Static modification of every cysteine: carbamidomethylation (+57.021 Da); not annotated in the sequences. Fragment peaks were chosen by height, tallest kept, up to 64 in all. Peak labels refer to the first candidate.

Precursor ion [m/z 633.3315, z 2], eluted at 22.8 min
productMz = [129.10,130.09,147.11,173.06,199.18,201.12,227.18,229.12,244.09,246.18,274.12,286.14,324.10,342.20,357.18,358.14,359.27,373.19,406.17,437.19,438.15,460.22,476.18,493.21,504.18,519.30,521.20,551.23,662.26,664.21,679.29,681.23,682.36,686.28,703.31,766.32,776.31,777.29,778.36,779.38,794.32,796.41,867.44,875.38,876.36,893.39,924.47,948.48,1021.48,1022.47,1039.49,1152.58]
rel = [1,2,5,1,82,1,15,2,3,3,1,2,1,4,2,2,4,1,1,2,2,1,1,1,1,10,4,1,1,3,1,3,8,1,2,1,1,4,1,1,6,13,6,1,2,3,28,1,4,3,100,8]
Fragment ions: y1 +K at 147.11, y2 +V at 246.18, y3 +L at 359.27, y4 +C at 519.30, y5 +Y at 682.36, y6 +N at 796.41, y7 +A at 867.44, y8 +G at 924.47, y9 +D at 1039.49, y10 +I at 1152.58, b2 +LI at 227.18, b3 +D at 342.20, y1-H2O at 129.10, y1-NH3 at 130.09, y6-NH3 at 779.38, y9-H2O at 1021.48, y9-NH3 at 1022.47, a2 at 199.18, internal-DG at 173.06, internal-ID-CO at 201.12, internal-ID at 229.12, internal-DGA at 244.09, internal-CL at 274.12, internal-IDG at 286.14, internal-YC at 324.10, internal-IDGA at 357.18, internal-DGAN at 358.14, internal-CLV at 373.19, internal-GANY at 406.17, internal-YCL at 437.19, internal-NYC at 438.15, internal-NYCL at 551.23
Peptide matches: {"LIDGANYCLVK": "99%"}
Chemical formula: C56H92N14O17S
Monoisotopic mass: 1264.6486 Da
Protein: S-layer protein (KsCSTR_09970, A0A6G7GLF5)
Location: 422-432

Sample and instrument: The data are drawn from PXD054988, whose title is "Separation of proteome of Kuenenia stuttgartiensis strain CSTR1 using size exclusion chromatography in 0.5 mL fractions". Origin (species): Candidatus Kuenenia stuttgartensis. French press lysis, SEC (Superdex 200, 100 mM ammonium bicarbonate), GAPDH internal standard, DTT/IAA, trypsin digestion, C18 desalting, nano-LC-MS/MS on Orbitrap Fusion, 60 min gradient. Peptides were produced with trypsin as the protease. Precursors were fragmented using HCD; instrument: Orbitrap Fusion.